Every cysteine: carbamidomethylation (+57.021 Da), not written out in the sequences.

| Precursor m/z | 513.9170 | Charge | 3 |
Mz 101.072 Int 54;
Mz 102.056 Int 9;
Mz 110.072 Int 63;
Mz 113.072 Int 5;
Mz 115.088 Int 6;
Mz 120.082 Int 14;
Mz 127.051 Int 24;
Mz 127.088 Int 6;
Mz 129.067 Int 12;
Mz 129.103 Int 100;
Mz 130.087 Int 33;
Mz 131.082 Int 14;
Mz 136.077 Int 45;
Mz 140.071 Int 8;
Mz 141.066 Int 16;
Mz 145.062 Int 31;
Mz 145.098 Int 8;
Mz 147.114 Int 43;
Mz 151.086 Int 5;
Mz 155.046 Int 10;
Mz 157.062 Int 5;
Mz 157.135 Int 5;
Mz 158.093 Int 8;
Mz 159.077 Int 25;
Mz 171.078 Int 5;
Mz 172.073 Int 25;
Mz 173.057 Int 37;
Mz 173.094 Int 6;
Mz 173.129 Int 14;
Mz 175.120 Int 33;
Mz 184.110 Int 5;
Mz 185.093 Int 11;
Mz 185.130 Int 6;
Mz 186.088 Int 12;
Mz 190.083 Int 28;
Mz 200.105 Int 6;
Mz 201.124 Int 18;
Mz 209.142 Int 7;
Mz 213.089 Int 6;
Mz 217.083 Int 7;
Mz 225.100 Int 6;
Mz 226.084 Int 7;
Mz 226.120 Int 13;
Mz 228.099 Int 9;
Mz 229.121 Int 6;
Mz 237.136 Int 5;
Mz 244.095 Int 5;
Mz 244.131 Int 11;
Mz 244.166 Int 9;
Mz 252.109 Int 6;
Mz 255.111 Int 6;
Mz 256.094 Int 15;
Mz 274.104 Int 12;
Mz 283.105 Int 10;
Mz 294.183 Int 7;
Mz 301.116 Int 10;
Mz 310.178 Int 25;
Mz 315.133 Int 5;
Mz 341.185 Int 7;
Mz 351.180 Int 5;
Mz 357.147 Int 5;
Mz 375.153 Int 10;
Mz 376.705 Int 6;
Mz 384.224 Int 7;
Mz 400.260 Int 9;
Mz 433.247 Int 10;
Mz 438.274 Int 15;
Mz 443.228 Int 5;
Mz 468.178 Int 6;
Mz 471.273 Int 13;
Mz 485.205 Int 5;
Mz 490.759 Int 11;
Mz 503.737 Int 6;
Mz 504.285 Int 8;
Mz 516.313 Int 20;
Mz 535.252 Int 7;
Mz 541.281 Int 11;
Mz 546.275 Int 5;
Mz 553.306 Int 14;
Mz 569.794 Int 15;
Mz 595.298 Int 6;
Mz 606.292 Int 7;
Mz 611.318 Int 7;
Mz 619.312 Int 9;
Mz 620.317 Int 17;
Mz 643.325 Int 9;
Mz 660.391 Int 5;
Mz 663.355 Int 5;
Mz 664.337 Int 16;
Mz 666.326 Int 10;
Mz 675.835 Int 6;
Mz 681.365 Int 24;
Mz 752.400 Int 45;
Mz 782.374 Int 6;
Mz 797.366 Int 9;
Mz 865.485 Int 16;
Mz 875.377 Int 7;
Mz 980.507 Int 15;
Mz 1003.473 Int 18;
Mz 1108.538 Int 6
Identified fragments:
101.07 immonium Q
129.10 y1-H2O
130.09 y1-NH3
136.08 immonium Y
145.06 a2
147.11 y1
155.05 b2-H2O
173.06 b2
256.09 GTD-H2O internal
274.10 GTD internal
283.11 b3-H2O
301.12 b3
310.18 y2
315.13 AQD internal
341.19 y5++
375.15 TGTD internal
376.71 y6++
433.25 y7++
438.27 y3
443.23 AQDK internal
490.76 y8++
535.25 QDKY internal
541.28 y9++
553.31 y4
569.79 y10++
611.32 y11-H2O++
620.32 y11++
663.36 y5-H2O
664.34 y5-NH3
675.84 y12-NH3++
681.37 y5
752.40 y6
865.49 y7
980.51 y8
Best candidate: DGQTGTDLAQDKYK, 0.99
Formula: C64H102N18O26
Error: +5.1 ppm
Explained intensity: 50%
Bond coverage: 12 of 13
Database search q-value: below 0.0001
Protein: Asr1p (ASR1, A0A1D8PEZ0)
Measured neutral mass: 1538.729 Da

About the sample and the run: Material from Candida albicans was analysed. Sample conditions: material: isolated mitochondria; extract: FASP trypsin digest. The sample was digested using trypsin. Data were collected with HCD fragmentation on LTQ Orbitrap Elite.